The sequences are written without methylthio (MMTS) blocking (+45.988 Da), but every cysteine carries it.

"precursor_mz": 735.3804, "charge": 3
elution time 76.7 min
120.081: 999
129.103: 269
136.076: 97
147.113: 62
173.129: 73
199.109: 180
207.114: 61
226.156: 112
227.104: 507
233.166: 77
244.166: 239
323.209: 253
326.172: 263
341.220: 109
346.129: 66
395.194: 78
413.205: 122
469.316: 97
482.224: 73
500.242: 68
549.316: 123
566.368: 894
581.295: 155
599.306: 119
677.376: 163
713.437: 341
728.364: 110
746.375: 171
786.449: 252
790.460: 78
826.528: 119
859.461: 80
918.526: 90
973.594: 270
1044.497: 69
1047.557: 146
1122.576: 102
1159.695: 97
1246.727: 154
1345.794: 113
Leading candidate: SSGAINETLNGIEQLQFINR
ID confidence: 0.90
Other contenders: none close
Modifications: none | Molecular formula: C94H154N28O33 | Intensity explained: 22% | Species: Saccharomyces cerevisiae
Ions assigned: immonium F 120.081; y4 549.316; y5 677.376; y6 790.460; y7 918.526; b11 1044.497; y8 1047.557

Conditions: Sample species: Saccharomyces cerevisiae. Experimental condition: material: mitochondria; method: Orbitrap Exploris 480, DDA positive mode. Protein digestion was performed with trypsin.